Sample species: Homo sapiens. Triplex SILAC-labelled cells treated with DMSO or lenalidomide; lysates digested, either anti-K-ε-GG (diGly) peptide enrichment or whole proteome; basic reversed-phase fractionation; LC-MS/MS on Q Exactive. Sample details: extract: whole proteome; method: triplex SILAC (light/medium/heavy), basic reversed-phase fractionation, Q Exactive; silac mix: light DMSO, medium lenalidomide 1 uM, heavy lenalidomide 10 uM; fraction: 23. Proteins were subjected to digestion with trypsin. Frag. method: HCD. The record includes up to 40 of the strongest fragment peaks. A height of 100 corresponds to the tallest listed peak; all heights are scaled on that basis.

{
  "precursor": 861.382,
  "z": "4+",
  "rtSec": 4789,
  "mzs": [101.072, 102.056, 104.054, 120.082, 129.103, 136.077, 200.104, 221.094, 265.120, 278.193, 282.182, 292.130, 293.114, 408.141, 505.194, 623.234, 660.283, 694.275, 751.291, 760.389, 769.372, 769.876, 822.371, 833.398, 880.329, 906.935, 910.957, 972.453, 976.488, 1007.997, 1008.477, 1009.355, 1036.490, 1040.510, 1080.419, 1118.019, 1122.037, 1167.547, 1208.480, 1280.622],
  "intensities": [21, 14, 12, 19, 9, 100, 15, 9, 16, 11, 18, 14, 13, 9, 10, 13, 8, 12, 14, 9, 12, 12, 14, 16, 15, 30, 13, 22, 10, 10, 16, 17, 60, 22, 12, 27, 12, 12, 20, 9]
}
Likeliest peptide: YEDSQQEEAQYGAMFQEQLMTLKEEC[+57.0215]EK (99%)
PTMs: carbamidomethylation on C26 | Formula: C145H220N36O55S3 | Cleavages seen: 16 of 27 | Taxon: Homo sapiens | Order not shown by the fragments: Y1-E2, S4-Q5, E8-A9, Y11-A13, E17-Q18, T21-L22, E24-K28
Annotation: 101.072 [Q immonium], 102.056 [E immonium], 104.054 [M immonium], 120.082 [F immonium], 129.103 [y1-H2O], 136.077 [Y immonium], 200.104 [internal-AQ], 221.094 [internal-YG], 265.120 [a2], 292.130 [internal-QY], 293.114 [b2], 408.141 [b3], 623.234 [b5], 694.275 [y5], 751.291 [b6], 769.372 [y12^2], 769.876 [y12^2 13C], 822.371 [y6], 833.398 [y13^2], 880.329 [b7], 906.935 [y14^2], 972.453 [y15^2], 1036.490 [y8], 1080.419 [b9], 1118.019 [y18^2], 1167.547 [y9], 1208.480 [b10], 1280.622 [y10]